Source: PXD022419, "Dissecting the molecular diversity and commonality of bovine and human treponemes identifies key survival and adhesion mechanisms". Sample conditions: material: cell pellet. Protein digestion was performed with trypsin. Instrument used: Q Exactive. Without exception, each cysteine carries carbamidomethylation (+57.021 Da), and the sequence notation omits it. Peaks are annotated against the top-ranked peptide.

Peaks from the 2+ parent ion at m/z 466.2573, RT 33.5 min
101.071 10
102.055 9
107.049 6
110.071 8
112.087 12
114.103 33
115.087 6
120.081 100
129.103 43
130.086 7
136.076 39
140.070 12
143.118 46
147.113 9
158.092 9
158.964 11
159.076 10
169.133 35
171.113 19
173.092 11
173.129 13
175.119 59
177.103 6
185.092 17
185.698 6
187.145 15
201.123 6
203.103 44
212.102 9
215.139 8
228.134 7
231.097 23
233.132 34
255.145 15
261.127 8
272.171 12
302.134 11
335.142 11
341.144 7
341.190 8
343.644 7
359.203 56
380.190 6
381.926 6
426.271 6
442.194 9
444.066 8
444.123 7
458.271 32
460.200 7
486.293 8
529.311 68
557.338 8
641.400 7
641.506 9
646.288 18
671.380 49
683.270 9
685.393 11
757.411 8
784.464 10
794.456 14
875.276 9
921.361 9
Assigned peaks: 112.087 [R-NH3 immonium], 158.092 [y1-NH3], 175.119 [y1], 233.132 [a2], 255.145 [y2-NH3], 261.127 [b2], 272.171 [y2], 557.338 [y5], 671.380 [y6], 784.464 [y7]
Proposed peptide: M[Oxidation]LNATLPR, 0.99
Calculated mass: 930.4957 Da | Precursor error: +4.7 ppm | Explained intensity: 19% | Bonds covered: 5 of 7 | Protein match: Lipoprotein (FUT82_08650, A0A0B7GUR7) | Protein positions: 49-56 | Neutral mass: 930.500 Da | Stretches of unproven order: A4-L6